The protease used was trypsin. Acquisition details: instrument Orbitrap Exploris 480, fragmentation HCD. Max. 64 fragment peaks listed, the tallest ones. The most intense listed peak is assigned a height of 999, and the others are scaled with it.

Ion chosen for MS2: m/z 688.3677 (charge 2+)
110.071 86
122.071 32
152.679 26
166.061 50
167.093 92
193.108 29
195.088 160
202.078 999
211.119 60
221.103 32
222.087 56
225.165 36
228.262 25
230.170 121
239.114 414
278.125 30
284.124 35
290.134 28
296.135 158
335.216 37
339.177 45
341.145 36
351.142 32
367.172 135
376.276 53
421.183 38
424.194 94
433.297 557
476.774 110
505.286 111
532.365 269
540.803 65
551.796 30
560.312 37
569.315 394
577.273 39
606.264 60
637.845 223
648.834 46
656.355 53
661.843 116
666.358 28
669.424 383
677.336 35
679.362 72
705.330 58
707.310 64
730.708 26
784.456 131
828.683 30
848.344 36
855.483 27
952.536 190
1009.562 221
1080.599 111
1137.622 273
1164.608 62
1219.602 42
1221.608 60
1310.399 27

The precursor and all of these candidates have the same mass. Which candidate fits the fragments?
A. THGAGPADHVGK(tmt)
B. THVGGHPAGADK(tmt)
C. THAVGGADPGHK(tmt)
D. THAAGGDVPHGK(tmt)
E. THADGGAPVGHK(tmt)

The answer is A. Count the b and y ions that match: 20 for A, 5 for B, 5 for C, 6 for D and 7 for E.

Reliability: almost certain, 99%
Peak labels: imm(H) 110.071, int. HG-CO 167.093, int. HG 195.088, a2 211.119, b2-H2O 221.103, tag ion 230.170, b2 239.114, b3-H2O 278.125, int. PAD 284.124, b3 296.135, a4 339.177, int. GPAD 341.145, b4 367.172, y1 376.276, int. PADH 421.183, b5 424.194, y2 433.297, y7++ 476.774, y8++ 505.286, y3 532.365, y9++ 540.803, y10-H2O++ 560.312, y10++ 569.315, int. PADHVG 577.273, y11++ 637.845, y4 669.424, precursor-H2O++ 679.362, b8 707.310, y5 784.456, y6 855.483, y7 952.536, y8 1009.562, y9 1080.599, y10 1137.622